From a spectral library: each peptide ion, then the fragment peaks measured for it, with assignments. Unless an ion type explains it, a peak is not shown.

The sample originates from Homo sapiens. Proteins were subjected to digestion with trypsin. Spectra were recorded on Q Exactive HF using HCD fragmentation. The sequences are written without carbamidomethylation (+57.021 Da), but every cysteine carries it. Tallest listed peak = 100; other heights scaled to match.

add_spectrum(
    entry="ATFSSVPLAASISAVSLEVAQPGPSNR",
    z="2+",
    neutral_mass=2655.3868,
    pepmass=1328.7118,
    mzs=np.array([282.185, 302.153, 353.220, 389.176, 407.194, 473.247, 476.216, 494.229, 530.266, 575.285, 593.298, 610.304, 627.323, 737.371, 738.362, 755.384, 826.419, 856.467, 925.492, 1032.557, 1054.535, 1167.623, 1254.655, 1353.719, 1424.757]),
    intensities=np.array([7, 8, 10, 4, 6, 5, 14, 5, 9, 23, 8, 7, 100, 3, 5, 23, 25, 6, 16, 5, 18, 10, 44, 20, 16]),
    annotation=["int PLA", "b3-H2O", "int PLAA", "b4-H2O", "b4", "y4", "b5-H2O", "b5", "y5", "b6-H2O", "b6", "y6-NH3", "y6", "y7-H2O", "y7-NH3", "y7", "y8", "y17++", "y9", "y21++", "y10", "y11", "y12", "y13", "y14"]
)
Certainty: 99%

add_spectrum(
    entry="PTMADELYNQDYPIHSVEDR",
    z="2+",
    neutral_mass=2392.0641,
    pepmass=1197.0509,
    mzs=np.array([171.113, 175.120, 181.098, 199.109, 290.148, 312.138, 330.150, 401.186, 419.189, 447.156, 498.206, 516.214, 518.258, 519.254, 605.292, 617.263, 627.249, 645.258, 730.349, 740.330, 742.351, 758.343, 855.433, 903.394, 921.407, 934.462, 935.452, 939.431, 952.490, 996.942, 1032.464, 1035.457, 1097.981, 1098.491, 1115.557, 1163.518, 1188.016, 1188.522, 1230.587, 1260.526, 1261.510, 1278.535, 1341.619, 1358.646, 1424.561, 1441.584, 1472.656, 1618.697, 1860.836, 1975.888]),
    intensities=np.array([5, 33, 9, 10, 18, 11, 12, 13, 19, 4, 10, 34, 15, 4, 50, 5, 13, 22, 14, 11, 55, 23, 9, 5, 12, 4, 4, 6, 100, 3, 5, 8, 6, 10, 73, 7, 14, 25, 31, 3, 6, 18, 7, 22, 5, 8, 49, 7, 4, 3]),
    annotation=["a2", "y1", "b2-H2O", "b2", "y2", "b3-H2O", "b3", "b4", "y3", "int MADE", "b5-H2O", "b5", "y4", "int LYNQ", "y5", "a6", "b6-H2O", "b6", "a7", "b7-H2O", "y6", "b7", "y7", "b8-H2O", "b8", "y8-H2O", "y8-NH3", "y15++", "y8", "y16++", "y17++", "b9", "y18++", "y18++ M+1", "y9", "b10", "parent-H2O++", "parent-NH3++", "y10", "b11-H2O", "b11-NH3", "b11", "y11-NH3", "y11", "b12-NH3", "b12", "y12", "y13-NH3", "y15-NH3", "y16-NH3"]
)
Certainty: 99%

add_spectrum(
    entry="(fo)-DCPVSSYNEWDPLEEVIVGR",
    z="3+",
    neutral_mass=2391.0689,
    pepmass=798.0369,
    mzs=np.array([175.120, 232.141, 284.160, 304.061, 326.172, 331.211, 358.164, 401.111, 444.300, 469.235, 482.173, 506.298, 568.297, 648.306, 672.412, 801.448, 914.535, 938.443, 1011.587, 1080.401, 1126.620, 1312.705]),
    intensities=np.array([11, 21, 7, 20, 6, 16, 4, 14, 22, 9, 6, 18, 6, 5, 31, 41, 15, 5, 100, 8, 31, 14]),
    annotation=["y1", "y2", "int PVS", "b2", "int DPL", "y3", "int EEV", "b3", "y4", "int PLEE", "b4-H2O", "y9++", "int PLEEV", "int PVSSYN", "y6", "y7", "y8", "y16-NH3++", "y9", "b9", "y10", "y11"]
)
Certainty: 85%